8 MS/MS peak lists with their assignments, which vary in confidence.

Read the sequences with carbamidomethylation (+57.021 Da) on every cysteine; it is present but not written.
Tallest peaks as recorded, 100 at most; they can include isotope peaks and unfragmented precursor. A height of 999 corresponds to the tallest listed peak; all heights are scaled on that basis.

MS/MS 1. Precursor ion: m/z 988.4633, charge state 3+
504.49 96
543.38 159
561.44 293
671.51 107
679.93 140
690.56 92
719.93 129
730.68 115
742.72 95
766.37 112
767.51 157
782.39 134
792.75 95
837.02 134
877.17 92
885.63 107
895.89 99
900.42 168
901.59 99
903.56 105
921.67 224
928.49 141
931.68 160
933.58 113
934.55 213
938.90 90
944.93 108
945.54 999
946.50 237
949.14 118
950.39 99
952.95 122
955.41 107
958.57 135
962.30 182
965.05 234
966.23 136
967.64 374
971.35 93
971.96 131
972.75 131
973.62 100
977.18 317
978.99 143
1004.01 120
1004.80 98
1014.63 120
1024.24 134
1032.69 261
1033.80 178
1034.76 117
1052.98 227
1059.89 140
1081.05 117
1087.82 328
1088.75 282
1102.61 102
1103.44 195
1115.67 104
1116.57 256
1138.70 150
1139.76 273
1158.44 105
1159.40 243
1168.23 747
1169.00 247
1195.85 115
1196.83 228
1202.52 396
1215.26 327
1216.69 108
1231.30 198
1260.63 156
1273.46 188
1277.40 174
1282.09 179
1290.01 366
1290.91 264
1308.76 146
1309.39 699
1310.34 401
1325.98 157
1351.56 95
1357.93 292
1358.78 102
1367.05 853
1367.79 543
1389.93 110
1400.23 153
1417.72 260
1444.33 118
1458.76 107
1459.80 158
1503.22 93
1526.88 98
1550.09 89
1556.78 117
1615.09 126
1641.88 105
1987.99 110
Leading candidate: none found

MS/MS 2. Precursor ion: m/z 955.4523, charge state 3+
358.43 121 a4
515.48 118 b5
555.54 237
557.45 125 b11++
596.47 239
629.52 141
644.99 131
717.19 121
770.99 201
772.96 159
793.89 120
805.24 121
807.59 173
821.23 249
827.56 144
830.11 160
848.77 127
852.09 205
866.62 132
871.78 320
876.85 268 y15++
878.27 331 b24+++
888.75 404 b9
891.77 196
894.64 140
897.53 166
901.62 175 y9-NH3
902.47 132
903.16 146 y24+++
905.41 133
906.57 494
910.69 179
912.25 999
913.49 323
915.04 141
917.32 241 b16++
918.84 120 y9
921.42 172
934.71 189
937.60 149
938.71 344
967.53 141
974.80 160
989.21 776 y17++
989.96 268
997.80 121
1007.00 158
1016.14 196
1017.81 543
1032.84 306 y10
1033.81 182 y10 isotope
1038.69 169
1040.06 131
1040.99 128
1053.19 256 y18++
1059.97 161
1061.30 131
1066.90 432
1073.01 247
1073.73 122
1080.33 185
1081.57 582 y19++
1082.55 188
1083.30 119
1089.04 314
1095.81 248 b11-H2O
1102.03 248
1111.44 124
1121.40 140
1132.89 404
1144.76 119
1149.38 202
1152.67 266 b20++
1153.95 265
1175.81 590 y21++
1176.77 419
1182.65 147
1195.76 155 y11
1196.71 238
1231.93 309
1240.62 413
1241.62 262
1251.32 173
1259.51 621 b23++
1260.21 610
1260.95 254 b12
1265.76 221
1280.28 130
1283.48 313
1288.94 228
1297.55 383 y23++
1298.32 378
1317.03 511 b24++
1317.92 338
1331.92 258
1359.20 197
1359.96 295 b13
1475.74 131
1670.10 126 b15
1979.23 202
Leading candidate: ASINESTGKPQM[Oxidation]VM[Oxidation]YYNQTKGGVDTL
Posterior probability: 0.98
Mods: oxidation on M12 and oxidation on M14
Molecular formula: C121H194N32O44S2
Stretches of unproven order: A1-S2, N4-E5, S6-T7, P10-Q11, M14-Y15, Q18-K20, G21-V23, T25-L26

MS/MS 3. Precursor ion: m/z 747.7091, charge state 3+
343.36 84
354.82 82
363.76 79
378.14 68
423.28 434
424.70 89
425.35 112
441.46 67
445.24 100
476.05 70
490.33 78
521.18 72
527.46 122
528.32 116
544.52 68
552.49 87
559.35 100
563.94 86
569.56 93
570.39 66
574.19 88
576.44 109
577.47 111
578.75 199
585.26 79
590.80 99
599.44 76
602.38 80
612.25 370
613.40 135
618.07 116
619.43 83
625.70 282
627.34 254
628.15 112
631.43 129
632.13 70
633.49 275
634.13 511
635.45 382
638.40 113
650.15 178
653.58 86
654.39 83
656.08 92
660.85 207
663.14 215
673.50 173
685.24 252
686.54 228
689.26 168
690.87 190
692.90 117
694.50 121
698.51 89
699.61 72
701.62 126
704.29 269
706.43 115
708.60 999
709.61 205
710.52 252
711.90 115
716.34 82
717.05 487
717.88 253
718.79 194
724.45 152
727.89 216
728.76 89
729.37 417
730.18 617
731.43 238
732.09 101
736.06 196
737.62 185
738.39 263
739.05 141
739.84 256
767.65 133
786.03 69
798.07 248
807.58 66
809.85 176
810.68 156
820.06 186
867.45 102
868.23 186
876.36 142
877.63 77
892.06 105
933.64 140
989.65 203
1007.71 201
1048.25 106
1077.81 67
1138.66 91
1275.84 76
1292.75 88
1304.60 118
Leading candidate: none found

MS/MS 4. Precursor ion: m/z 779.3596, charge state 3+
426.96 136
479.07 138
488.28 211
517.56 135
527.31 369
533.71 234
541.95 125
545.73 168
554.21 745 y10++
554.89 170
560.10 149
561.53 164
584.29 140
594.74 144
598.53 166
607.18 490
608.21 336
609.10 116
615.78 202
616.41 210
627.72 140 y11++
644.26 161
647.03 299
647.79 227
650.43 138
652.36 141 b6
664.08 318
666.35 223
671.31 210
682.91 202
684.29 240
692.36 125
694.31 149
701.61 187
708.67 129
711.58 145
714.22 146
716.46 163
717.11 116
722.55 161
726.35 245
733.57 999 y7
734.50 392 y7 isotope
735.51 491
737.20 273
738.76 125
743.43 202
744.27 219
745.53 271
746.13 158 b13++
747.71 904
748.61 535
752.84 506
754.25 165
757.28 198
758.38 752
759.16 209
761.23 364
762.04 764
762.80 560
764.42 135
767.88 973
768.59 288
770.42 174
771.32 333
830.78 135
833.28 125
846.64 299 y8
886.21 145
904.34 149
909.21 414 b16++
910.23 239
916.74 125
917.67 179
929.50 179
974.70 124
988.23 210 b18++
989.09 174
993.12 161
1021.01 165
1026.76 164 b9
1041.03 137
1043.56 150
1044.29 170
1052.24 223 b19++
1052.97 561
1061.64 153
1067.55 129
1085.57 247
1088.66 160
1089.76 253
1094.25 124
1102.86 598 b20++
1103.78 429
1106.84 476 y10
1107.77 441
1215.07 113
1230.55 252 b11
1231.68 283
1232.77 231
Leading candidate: DSGTKYM[Oxidation]INGM[Oxidation]PYLGRGTQTN
Posterior probability: 0.99
Mods: oxidation on M7 and oxidation on M11
Molecular formula: C97H154N28O35S2
Stretches of unproven order: D1-Y6, M7-N9, P12-Y13, G15-R16, G17-T18

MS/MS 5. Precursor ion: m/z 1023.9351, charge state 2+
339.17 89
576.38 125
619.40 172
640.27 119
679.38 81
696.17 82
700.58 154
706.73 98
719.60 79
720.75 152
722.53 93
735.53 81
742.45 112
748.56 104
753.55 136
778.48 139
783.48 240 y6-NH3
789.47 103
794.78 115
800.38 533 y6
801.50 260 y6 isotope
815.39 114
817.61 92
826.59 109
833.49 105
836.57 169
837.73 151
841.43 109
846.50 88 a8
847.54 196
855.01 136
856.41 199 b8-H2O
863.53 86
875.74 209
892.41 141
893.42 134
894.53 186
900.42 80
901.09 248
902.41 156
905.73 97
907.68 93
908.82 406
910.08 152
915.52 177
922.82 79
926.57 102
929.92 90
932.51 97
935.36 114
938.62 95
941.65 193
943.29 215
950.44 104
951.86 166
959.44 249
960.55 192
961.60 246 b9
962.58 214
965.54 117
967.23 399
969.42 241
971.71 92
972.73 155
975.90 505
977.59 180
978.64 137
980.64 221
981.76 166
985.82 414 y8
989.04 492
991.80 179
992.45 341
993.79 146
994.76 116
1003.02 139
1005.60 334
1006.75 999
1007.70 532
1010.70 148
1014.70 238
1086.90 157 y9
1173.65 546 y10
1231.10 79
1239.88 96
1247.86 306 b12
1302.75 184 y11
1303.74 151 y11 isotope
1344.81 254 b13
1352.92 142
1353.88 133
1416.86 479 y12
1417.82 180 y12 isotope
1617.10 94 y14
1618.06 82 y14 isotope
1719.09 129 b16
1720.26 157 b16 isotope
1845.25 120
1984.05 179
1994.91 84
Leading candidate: DEDASINESTGKPQM[Oxidation]VM[Oxidation]Y
Posterior probability: 0.98
Mods: oxidation on M15 and oxidation on M17
Molecular formula: C83H131N21O35S2
Stretches of unproven order: D1-A4, S5-I6, G11-K12, Q14-V16, M17-Y18

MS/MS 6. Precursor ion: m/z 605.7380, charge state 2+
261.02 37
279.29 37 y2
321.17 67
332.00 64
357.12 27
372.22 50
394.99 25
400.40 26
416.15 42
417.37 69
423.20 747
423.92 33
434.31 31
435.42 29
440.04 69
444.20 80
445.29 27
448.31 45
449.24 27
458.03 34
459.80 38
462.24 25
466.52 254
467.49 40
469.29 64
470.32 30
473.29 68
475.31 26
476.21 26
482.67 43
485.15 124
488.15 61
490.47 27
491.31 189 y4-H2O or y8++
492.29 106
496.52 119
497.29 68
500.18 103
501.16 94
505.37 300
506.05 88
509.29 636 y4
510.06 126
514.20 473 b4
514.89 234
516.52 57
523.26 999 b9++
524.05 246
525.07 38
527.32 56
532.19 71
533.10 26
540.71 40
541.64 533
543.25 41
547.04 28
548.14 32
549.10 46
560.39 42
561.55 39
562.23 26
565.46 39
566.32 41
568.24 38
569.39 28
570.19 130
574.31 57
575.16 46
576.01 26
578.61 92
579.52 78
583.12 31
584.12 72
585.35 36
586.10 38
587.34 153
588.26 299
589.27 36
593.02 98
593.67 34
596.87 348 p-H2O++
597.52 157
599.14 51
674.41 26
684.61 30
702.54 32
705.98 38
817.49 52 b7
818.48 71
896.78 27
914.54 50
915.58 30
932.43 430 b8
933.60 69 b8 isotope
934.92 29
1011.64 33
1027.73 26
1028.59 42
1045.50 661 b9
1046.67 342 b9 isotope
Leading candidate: DNHM[Oxidation]STDDLF
Posterior probability: 0.95
Mods: oxidation on M4
Molecular formula: C49H71N13O21S
Stretches of unproven order: D1-M4, S5-T6

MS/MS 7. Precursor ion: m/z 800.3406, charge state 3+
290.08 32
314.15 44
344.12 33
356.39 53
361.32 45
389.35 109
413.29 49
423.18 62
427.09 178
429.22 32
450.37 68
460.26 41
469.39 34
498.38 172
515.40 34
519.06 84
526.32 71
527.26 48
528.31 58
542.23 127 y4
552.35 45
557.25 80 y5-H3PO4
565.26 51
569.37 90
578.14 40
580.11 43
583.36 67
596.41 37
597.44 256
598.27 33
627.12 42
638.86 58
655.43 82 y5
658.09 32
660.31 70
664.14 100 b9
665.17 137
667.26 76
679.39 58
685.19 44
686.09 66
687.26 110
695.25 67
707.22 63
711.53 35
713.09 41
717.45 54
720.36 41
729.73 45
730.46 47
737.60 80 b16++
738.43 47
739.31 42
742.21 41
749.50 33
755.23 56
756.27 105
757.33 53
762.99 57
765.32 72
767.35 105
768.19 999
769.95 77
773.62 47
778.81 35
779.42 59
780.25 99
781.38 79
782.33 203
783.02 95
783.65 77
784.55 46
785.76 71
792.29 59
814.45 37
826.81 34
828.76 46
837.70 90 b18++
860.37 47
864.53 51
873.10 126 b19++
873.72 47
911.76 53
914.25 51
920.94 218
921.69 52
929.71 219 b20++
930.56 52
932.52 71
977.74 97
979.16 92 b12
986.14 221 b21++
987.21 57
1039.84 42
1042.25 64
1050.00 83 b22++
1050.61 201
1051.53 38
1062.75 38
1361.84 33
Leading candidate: GGGGSGM[Oxidation]GSSLDDEHILSALLQS[Phospho]D
Posterior probability: 0.99
Mods: oxidation on M7 and phosphorylation on S23
Molecular formula: C93H152N27O43PS
Stretches of unproven order: G1-S9, S10-D12, D13-I16, L17-S18, S23-D24

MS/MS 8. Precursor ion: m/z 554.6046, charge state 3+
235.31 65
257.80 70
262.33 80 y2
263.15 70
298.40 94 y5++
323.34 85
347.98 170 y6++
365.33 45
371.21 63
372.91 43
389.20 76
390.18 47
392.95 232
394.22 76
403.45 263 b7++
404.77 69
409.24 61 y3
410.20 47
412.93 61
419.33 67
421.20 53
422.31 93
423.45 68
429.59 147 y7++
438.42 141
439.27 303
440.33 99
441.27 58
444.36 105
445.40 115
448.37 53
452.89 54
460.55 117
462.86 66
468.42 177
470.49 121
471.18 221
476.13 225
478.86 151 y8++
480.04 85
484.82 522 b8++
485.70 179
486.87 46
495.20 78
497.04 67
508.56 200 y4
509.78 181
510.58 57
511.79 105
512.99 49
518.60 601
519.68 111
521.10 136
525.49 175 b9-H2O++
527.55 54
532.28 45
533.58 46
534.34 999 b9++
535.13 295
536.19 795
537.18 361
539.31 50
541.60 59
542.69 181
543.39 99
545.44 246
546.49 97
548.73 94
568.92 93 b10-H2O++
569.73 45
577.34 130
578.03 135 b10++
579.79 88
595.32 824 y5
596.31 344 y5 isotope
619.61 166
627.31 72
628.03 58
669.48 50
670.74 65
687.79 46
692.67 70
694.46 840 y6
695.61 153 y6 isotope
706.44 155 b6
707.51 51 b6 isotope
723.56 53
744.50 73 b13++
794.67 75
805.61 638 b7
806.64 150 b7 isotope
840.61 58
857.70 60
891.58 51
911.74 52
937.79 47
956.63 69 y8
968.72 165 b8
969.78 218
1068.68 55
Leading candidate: DRSLSM[Oxidation]VYVSVM[Oxidation]SR
Posterior probability: 0.99
Mods: oxidation on M6 and oxidation on M12
Molecular formula: C68H116N20O24S2
Stretches of unproven order: D1-M6

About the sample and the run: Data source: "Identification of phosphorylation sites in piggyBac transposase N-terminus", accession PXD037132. The sample was taken from Homo sapiens. Transposase purified by three chromatography steps, full-length band excised from 4-12% NuPAGE gel, reduced/alkylated, in-gel AspN digestion; nano C18 reverse-phase LC-MS/MS on LTQ Orbitrap Velos Pro. Analysis was carried out on LTQ Orbitrap Velos. Low-resolution MS/MS; allow 0.5 m/z on fragment masses.